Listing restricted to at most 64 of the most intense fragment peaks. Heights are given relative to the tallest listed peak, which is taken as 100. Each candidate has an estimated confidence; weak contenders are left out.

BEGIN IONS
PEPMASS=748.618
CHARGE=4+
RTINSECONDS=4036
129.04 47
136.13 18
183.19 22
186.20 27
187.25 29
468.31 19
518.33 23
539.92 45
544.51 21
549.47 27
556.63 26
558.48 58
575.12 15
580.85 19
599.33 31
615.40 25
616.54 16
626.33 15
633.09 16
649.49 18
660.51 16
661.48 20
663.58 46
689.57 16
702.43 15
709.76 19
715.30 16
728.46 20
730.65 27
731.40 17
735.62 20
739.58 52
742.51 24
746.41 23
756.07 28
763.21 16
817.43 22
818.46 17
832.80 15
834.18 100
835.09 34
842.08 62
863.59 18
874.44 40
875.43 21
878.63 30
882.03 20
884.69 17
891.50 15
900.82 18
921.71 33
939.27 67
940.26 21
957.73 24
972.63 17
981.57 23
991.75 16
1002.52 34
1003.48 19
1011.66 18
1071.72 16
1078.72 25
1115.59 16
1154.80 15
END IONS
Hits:
  RTDDEEAGKIPLPTFGDAPPHSPEWTK - 99%
Mods: none | Calculated mass: 2990.4410 Da | Share of listed intensity explained: 45% | Cleavages seen: 12 of 26 | Source protein: Uncharacterized protein (TGME49_230850, A0A125YFA7) | Position in protein: 389-415 | Taxon: Toxoplasma gondii | Neutral mass: 2990.443 Da | Residues whose order the peaks leave open: R1-D3, D4-E6, P11-L12, P13-F15, G16-A18, H21-S22, P23-K27
Matched peaks: 660.51: y5 | 884.69: y7 | 981.57: y8 | 1078.72: y9 | 539.92: y9++ | 661.48: y12++ | 834.18: y15++ | 556.63: y15+++ | 939.27: y17++ | 187.25: b3++ | 746.41: b6 | 817.43: b7 | 874.44: b8 | 1002.52: b9 | 1115.59: b10 | 558.48: b10++ | 663.58: b12++ | 957.73: b18++ | 599.33: b5-H2O | 129.04: a1 or y1-H2O | 875.43: b8 M+1 | 1003.48: b9 M+1

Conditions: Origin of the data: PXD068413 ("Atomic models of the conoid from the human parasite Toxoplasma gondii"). Sample organism: Toxoplasma gondii. For digestion, trypsin was used. Acquired on Orbitrap Eclipse. Fragment m/z values are accurate only to about 0.5.